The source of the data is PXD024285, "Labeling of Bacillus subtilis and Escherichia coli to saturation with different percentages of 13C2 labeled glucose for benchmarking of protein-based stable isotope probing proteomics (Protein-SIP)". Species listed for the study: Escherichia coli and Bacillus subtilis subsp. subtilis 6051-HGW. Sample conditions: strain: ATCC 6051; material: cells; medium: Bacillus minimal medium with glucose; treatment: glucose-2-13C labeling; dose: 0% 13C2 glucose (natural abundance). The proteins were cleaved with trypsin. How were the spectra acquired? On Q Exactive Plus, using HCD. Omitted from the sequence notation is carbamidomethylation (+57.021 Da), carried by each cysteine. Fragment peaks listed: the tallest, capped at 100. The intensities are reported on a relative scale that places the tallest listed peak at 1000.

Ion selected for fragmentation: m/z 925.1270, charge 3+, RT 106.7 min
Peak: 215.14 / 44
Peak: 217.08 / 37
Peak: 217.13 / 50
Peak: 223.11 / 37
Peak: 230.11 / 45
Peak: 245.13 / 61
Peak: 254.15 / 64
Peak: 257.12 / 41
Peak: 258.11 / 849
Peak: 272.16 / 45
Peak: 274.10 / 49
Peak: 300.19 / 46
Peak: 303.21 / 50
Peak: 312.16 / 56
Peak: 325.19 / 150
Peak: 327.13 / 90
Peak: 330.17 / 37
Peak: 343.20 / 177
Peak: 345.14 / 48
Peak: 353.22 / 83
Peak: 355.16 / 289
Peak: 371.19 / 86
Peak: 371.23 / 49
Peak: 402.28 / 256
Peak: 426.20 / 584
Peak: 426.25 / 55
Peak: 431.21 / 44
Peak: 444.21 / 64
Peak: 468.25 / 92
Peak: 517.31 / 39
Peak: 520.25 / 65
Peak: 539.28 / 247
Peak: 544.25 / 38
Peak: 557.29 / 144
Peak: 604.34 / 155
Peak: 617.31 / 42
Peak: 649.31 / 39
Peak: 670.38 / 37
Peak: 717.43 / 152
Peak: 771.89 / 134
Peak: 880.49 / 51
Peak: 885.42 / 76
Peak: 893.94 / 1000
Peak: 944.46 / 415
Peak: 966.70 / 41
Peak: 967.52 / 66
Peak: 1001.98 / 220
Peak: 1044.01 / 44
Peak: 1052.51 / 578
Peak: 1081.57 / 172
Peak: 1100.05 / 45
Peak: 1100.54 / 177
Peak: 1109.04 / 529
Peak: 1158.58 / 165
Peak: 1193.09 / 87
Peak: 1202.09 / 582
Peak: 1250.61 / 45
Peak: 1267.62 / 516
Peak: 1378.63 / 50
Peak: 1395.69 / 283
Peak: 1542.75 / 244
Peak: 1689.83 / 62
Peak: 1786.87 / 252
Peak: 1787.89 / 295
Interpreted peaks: y2 +KR at 303.21, y3 +V at 402.28, y4 +D at 517.31, y5 +S at 604.34, y6 +L at 717.43, y7 +Y at 880.49, y8 +S at 967.52, y9 +N at 1081.57, y11 +GE at 1267.62, y12 +Q at 1395.69, y13 +F at 1542.75, y13^2 at 771.89, y14 +F at 1689.83, y15 +P at 1786.87, y15^2 at 893.94, y16^2 +T at 944.46, y17^2 +D at 1001.98, y18^2 +T at 1052.51, y19^2 +L at 1109.04, y20^2 +V at 1158.58, y21^2 +S at 1202.09, b3 +ADA at 258.11, b4 +I at 371.19, b6 +SV at 557.29, b7 +L at 670.38, y11-17 at 1250.61, y15-17^2 at 885.42, y19-18^2 at 1100.05, y19-17^2 at 1100.54, y21-18^2 at 1193.09, b6-18 at 539.28, a3 at 230.11, a4 at 343.20, internal LT at 215.14, internal TD at 217.08, internal PF-28 at 217.13, internal PF at 245.13, internal AIS-18 at 254.15, internal AIS at 272.16, internal ISV at 300.19, internal LTD-18 at 312.16, internal LTD at 330.17, internal LTDT at 431.21, internal PFFQ at 520.25
Leading candidate: ADAISVLTDTPFFQGENSYLSDVKR
Confidence in the match: 65%
Alternatives: ADALSVLTDTPFFQGENSYLSDVKR, probability 35%
Leucine and isoleucine cannot be told apart here.
Observed mass: 2772.359 Da